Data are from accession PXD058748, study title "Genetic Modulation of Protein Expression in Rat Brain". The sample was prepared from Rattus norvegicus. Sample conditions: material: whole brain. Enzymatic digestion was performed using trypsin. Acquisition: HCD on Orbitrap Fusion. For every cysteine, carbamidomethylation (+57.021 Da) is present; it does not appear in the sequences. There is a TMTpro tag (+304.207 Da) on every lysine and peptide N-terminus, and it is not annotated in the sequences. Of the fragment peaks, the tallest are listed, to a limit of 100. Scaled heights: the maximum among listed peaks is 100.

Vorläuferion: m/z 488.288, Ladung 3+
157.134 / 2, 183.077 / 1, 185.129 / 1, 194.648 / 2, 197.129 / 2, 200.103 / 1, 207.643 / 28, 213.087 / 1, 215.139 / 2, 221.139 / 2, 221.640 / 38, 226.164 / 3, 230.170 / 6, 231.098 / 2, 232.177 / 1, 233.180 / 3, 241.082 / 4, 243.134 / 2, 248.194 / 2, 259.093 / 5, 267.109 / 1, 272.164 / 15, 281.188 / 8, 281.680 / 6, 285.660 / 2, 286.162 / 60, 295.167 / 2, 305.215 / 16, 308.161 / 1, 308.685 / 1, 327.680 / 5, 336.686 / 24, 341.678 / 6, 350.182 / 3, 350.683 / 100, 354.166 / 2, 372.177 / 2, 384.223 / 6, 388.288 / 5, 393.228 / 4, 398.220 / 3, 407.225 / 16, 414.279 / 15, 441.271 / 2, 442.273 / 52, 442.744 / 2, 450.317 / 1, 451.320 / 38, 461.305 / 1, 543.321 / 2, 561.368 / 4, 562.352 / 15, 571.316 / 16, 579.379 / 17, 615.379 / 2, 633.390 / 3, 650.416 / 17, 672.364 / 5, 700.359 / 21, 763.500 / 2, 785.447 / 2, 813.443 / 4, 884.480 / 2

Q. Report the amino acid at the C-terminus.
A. Lysine (K).

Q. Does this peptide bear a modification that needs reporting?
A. No, none to report.

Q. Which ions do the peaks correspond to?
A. {"y(1)": 451.320, "y(1)(2+)": 226.164, "y(2)": 579.379, "y(3)": 650.416, "y(4)": 763.500, "b(1)": 442.273, "b(1)(2+)": 221.640, "b(2)": 571.316, "b(2)(2+)": 286.162, "b(3)": 700.359, "b(3)(2+)": 350.683, "b(4)": 813.443, "b(4)(2+)": 407.225, "b(5)": 884.480, "b(5)(2+)": 442.744, "y(2)-18": 561.368, "y(2)-17": 562.352, "y(2)-17(2+)": 281.680, "y(3)-17": 633.390, "b(3)-18(2+)": 341.678, "b(4)-18(2+)": 398.220, "a(1)": 414.279, "a(2)": 543.321, "a(3)": 672.364, "a(4)": 785.447, "int LA-28": 157.134, "int LA": 185.129, "int AQ": 200.103, "int EL-28": 215.139, "int EE-28": 231.098, "int EE-18": 241.082, "int EL": 243.134, "int EE": 259.093, "int EEL-18": 354.166, "int EEL": 372.177, "tag ion": 305.215}

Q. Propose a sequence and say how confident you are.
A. HEELAQK
Certainty: 99%
Alternative assignments: none close

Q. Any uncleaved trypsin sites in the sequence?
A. No, none.

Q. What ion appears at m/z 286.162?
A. What appears at m/z 286.162 is b(2)(2+), namely the first 2 residues (HE), charge 2+.